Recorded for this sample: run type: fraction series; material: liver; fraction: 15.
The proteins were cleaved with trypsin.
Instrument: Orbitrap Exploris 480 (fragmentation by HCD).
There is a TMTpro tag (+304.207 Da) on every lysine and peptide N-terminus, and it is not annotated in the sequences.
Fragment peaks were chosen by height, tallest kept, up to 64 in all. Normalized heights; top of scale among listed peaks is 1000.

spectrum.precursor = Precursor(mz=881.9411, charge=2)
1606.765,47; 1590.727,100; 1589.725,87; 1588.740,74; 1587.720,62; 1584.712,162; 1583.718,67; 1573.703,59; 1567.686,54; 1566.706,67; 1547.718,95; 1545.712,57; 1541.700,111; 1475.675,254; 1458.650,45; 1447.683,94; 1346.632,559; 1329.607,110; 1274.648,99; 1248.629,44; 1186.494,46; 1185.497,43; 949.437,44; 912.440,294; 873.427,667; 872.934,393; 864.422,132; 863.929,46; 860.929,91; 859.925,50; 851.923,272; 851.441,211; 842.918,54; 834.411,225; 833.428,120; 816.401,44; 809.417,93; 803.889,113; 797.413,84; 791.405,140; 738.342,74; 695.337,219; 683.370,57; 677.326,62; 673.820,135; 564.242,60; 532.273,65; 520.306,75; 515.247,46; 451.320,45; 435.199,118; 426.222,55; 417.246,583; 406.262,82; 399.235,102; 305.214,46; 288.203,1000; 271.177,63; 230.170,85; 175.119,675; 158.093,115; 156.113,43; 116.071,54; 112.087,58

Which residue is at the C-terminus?
The residue is arginine (R).

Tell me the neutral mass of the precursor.
Evaluating 2 × (m/z − 1.00728) gives 1761.868 Da.

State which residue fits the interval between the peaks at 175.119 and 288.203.
Here the gap is 113.084, a match for leucine or isoleucine (L/I) with its residue mass of 113.084.

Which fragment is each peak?
y1 +R 175.12, y2 +I 288.20, y3 +E 417.25, y4 +D 532.27, y5 +Y 695.34, y6 +R 851.44, y6++ 426.22, b1 +T 406.26, b2 +N 520.31, b3 +Y 683.37, b4 +N 797.41, b5 +D 912.44, b8 +RYD 1346.63, b8++ 673.82, b9 +E 1475.68, b9++ 738.34, y1-NH3 158.09, y2-NH3 271.18, y3-H2O 399.24, y4-NH3 515.25, y5-H2O 677.33, y6-H2O 833.43, y6-NH3 834.41, y7-NH3 949.44, b8-NH3 1329.61, b9-NH3 1458.65, a9 1447.68, precursor-H2O++ 872.93, precursor-NH3++ 873.43, internal DRY 435.20, internal RYDE 564.24, R-NH3 immonium 112.09, tag ion 305.21

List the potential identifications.
TNYNDRYDEIR
Certainty: 0.99

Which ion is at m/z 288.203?
Assignment for m/z 288.203: y2, i.e. the last 2 residues (IR), charge 1+.